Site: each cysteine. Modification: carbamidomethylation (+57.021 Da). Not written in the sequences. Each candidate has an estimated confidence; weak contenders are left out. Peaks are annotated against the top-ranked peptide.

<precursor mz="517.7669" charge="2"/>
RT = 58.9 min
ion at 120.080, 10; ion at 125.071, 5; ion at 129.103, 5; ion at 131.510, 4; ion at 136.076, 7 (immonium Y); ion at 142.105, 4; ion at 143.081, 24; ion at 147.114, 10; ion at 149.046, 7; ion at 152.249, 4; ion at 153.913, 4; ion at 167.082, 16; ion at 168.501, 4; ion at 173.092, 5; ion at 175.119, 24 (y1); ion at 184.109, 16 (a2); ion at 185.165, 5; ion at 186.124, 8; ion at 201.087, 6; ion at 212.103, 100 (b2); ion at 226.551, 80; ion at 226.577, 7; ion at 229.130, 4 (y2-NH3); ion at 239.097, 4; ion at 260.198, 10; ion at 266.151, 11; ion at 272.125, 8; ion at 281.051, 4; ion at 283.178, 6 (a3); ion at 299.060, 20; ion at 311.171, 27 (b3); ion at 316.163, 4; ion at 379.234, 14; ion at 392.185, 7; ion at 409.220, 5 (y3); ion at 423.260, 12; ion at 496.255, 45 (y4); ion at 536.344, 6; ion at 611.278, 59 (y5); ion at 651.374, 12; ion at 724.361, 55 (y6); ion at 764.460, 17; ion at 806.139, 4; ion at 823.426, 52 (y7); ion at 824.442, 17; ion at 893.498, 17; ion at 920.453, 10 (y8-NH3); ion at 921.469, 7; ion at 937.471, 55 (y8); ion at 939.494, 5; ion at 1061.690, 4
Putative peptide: PNVIDSYAR, 99%
Theoretical neutral mass: 1033.5193 Da
Intensity explained: 54%
Bonds covered: 7 of 8
Precursor neutral mass: 1033.519 Da
Termini: one end was not made by the enzyme

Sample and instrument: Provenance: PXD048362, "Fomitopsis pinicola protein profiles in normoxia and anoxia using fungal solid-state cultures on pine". Species sampled: Fomitopsis pinicola. The digest was prepared with trypsin. The data come from Orbitrap Exploris 480.